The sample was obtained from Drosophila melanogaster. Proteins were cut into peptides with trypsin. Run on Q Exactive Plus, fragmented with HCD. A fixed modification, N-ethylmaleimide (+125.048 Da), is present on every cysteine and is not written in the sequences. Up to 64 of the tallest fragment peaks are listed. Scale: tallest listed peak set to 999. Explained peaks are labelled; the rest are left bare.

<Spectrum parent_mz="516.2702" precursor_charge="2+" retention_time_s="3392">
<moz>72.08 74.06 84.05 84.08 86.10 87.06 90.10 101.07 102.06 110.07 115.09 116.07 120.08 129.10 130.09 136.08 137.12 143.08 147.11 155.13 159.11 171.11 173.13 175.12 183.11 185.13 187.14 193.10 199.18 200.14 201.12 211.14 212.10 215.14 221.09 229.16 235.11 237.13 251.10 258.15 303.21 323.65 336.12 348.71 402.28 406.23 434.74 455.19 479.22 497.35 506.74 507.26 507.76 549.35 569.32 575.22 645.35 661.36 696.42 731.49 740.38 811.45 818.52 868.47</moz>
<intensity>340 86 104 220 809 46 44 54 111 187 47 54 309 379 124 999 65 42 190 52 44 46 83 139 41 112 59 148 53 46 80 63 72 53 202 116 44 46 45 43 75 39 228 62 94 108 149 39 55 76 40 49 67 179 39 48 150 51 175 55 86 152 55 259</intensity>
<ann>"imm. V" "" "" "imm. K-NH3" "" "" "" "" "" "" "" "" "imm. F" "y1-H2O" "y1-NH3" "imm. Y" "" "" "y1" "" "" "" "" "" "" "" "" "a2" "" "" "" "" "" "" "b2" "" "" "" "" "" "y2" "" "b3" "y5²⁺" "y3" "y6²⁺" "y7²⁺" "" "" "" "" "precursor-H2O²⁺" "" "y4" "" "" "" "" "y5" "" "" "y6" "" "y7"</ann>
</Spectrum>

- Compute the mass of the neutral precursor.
  The neutral mass is 1030.526 Da, from (m/z − 1.00728) × 2.

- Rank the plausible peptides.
  YGDFFVRK
Match probability: 99%